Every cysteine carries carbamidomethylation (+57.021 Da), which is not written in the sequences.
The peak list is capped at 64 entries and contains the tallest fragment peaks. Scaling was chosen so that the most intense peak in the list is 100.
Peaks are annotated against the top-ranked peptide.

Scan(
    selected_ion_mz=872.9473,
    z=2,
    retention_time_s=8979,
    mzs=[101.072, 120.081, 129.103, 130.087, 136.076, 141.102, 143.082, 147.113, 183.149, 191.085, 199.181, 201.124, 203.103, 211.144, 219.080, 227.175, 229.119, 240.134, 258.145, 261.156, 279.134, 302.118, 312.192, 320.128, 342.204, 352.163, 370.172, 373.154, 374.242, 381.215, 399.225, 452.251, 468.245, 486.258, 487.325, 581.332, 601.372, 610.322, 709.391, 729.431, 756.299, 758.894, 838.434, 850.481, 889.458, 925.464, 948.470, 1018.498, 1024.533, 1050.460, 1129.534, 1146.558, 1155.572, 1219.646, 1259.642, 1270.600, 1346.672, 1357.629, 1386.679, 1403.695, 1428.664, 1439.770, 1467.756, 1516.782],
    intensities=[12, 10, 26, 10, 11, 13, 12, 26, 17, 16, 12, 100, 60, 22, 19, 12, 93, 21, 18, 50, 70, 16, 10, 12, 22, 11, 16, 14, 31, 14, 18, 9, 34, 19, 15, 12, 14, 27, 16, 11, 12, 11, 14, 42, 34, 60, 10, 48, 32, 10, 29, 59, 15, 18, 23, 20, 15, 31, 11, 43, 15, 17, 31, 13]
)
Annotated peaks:
- y1 +K, 147.113
- y2 +N, 261.156
- y3 +L, 374.242
- y4 +L, 487.325
- y5 +N, 601.372
- y6 +Q, 729.431
- y7 +C, 889.458
- y8 +E, 1018.498
- y9 +Q, 1146.558
- y10 +I, 1259.642
- y11 +S, 1346.672
- y12 +G, 1403.695
- y13 +L, 1516.782
- y13++, 758.894
- b2 +DI, 229.119
- b3 +L, 342.204
- b4 +G, 399.225
- b5 +S, 486.258
- y1-H2O, 129.103
- y1-NH3, 130.087
- y9-NH3, 1129.534
- y12-NH3, 1386.679
- b4-H2O, 381.215
- b5-H2O, 468.245
- b6-H2O, 581.332
- b7-H2O, 709.391
- b8-H2O, 838.434
- a2, 201.124
- internal IL-CO, 199.181
- internal IL, 227.175
- internal LGS-H2O, 240.134
- internal LGS, 258.145
- imm. Q, 101.072
Best match: DILGSIQECQNLLNK
Estimated confidence: firm, 99%
Elemental formula: C73H125N21O26S
Mass error: -1.4 ppm
Explained intensity: 57%
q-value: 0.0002
Source protein: Zinc finger protein 654 (ZNF654, A0A8V0XXG7)
Neutral mass: 1743.880 Da
Residues the ladder does not order: D1-I2

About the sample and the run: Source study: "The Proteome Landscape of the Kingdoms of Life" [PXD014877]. The sample: organism: Gallus gallus; fraction: high-pH fraction 7. Proteolysis: trypsin. Instrument and fragmentation method: Q Exactive, HCD.